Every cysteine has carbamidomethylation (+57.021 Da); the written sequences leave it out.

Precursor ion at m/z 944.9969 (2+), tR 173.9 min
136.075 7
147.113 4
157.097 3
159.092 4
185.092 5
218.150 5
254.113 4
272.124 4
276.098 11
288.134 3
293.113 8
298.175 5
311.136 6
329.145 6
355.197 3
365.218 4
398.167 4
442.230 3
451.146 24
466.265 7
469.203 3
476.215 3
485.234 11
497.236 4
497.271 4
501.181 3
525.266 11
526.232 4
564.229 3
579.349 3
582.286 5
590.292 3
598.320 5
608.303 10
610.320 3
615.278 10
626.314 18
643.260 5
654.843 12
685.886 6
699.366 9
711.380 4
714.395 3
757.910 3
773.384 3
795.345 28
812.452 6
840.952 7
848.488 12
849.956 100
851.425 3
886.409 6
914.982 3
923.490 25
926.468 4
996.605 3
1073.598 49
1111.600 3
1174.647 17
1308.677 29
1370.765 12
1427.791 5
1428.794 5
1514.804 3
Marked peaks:
- y1 +K, 147.113
- y2 +A, 218.150
- y3 +F, 365.218
- y4 +T, 466.265
- y5 +L, 579.349
- y8 +PTA, 848.488
- y10 +PQ, 1073.598
- y11 +T, 1174.647
- y13 +PV, 1370.765
- y13++, 685.886
- y14 +G, 1427.791
- y14++, 714.395
- y15++ +S, 757.910
- y17++ +PS, 849.956
- b2 +[Carbamyl]-FP, 288.134
- y17-H2O++, 840.952
- internal PS-CO, 157.097
- internal PS, 185.092
- internal PSS-H2O, 254.113
- internal PSS, 272.124
- internal PVT, 298.175
- internal PSSG, 329.145
- internal GPVT, 355.197
- internal PSSGPV, 525.266
- y14 13C, 1428.794
Top hit: [Carbamyl]-FPSSGPVTPQPTALTFAK
Conf.: secure
Other possibilities: none
Modifications: carbamylation on the N-terminus
Formula: C87H133N21O26
Error: +3.3 ppm
Share of listed intensity explained: 49%
Backbone bonds with an ion: 13 of 17
Source protein: Lipid droplet-regulating VLDL assembly factor AUP1 (AUP1, Q9Y679)
Position in protein: 360-377
Neutral mass: 1887.979 Da
Order not fixed by the main ion series: P6-V7, P9-Q10, P11-A13

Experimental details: The biological material was derived from Homo sapiens. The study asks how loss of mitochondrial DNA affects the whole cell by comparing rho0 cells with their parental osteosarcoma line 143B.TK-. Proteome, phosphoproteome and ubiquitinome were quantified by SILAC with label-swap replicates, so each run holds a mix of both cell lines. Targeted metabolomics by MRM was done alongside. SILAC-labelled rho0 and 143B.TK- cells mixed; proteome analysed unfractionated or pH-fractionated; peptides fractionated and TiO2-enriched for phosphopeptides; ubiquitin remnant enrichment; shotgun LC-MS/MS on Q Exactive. Recorded for this sample: material: cells; strain: 143B.TK- and its rho0 derivative (mixed); method: SILAC labelling, Q Exactive; silac mix: rho0 cells versus parental 143B.TK- cells. Proteolysis: trypsin. Note that fragmentation was by HCD.